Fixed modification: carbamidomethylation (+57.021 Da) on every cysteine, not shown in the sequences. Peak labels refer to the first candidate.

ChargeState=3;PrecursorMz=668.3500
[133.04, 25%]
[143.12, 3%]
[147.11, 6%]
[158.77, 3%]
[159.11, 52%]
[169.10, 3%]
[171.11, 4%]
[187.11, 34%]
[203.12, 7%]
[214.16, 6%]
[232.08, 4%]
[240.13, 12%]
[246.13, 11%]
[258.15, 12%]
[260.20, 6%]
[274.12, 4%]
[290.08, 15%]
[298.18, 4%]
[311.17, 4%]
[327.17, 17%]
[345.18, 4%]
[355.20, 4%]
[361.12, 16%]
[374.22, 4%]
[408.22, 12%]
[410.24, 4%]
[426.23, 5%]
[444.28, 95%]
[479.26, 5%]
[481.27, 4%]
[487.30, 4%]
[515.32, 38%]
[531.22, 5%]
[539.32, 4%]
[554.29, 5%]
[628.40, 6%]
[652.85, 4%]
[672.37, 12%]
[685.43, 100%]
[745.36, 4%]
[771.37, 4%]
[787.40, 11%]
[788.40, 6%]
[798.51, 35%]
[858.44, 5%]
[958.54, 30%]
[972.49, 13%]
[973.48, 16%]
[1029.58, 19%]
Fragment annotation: 147.11 [y1+ +K]; 260.20 [y2+ +L]; 444.28 [y4+ +PS]; 515.32 [y5+ +A]; 628.40 [y6+ +I]; 685.43 [y7+ +G]; 798.51 [y8+ +I]; 958.54 [y9+ +C]; 1029.58 [y10+ +A]; 187.11 [b2+ +SV]; 258.15 [b3+ +A]; 345.18 [b4+ +S]; 169.10 [b2-H2O+]; 240.13 [b3-H2O+]; 327.17 [b4-H2O+]; 426.23 [b5-H2O+]; 554.29 [b7-H2O+]; 159.11 [a2+]; 143.12 [internal VA-CO]; 171.11 [internal VA]; 232.08 [internal AC]; 246.13 [internal LC-CO]; 274.12 [internal LC]; 290.08 [internal CE]; 298.18 [internal PSL]; 361.12 [internal CEA]; 133.04 [Imm-C(cam)]
Rank 1: SVASVAGLCEACIGIAPSLK (confidence 0.99)
Modifications: only the fixed ones
Bonds covered: 12 of 19
Protein: Malate dehydrogenase (mdh, Q57AX1)
Protein's organism: Brucella abortus
Observed mass: 2002.028 Da
Order not shown by the fragments: S1-V2, V5-E10, P17-S18
Another precursor seems to contribute: MVEQSVAAIVNADNALAQR, charge 3, m/z 667.35; its peaks: 745.36 [b7+]; 787.40 [y7+]; 858.44 [y8+]; 972.49 [y9+]

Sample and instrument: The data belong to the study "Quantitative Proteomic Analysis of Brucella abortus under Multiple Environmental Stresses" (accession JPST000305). The sample under study is from Brucella abortus. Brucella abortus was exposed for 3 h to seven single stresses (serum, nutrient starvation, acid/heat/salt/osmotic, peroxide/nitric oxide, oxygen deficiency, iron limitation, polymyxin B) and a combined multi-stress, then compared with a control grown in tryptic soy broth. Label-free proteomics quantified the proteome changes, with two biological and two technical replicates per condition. Recorded for this sample: strain: 104-M; material: cells. Protein digestion was performed with trypsin. Mass spectrometer used: Q Exactive.